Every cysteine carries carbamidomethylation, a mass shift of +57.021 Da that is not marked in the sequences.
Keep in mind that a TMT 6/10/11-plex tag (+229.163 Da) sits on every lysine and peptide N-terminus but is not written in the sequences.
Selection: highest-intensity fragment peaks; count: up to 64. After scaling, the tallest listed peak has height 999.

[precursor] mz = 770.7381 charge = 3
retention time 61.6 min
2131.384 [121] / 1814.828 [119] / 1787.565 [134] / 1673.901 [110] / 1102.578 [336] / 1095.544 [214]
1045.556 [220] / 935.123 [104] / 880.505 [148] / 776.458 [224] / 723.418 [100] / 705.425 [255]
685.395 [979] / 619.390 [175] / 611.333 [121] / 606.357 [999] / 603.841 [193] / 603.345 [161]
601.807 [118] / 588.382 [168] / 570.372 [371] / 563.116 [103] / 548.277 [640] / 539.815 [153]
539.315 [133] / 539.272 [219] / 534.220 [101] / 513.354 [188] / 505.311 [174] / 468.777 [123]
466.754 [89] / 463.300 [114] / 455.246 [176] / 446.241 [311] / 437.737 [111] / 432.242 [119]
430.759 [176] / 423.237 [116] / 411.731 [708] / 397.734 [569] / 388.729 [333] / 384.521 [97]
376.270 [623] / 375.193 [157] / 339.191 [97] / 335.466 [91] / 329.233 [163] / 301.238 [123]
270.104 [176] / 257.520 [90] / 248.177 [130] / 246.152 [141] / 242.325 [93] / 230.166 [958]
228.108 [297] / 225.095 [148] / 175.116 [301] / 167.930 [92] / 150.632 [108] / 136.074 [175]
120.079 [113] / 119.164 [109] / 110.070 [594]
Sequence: VALGN(deam)HSADLGPGDAVTEK [almost certain, 99%]
PTMs: deamidation on N5
Precursor error: -14.9 ppm
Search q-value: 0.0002
Protein's organism: Mus musculus
Residues whose order the peaks leave open: A2-L3, A8-D9, P12-D14
Assignments:
* 376.27 = y1
* 505.31 = y2
* 606.36 = y3
* 705.43 = y4
* 776.46 = y5
* 388.73 = y5++
* 1045.56 = y8
* 1102.58 = y9
* 329.23 = b1
* 513.35 = b3
* 570.37 = b4
* 685.40 = b5
* 411.73 = b6++
* 455.25 = b7++
* 1095.54 = b9
* 548.28 = b9++
* 437.74 = y6-NH3++
* 446.24 = b7-H2O++
* 539.27 = b9-H2O++
* 301.24 = a1
* 225.10 = internal HS
* 270.10 = internal PGD
* 110.07 = imm(H)
* 230.17 = whole tag

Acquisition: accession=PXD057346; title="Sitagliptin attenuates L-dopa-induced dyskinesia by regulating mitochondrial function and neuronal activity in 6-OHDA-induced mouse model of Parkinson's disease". The biological source of the sample is Mus musculus. Conditions of this sample: run type: fraction series; material: striatum; mixed conditions: vehicle + L-dopa and sitagliptin + L-dopa; fraction: fraction 09. The sample was digested using trypsin. Fragmentation was carried out by HCD, with Orbitrap Exploris 240 as the instrument.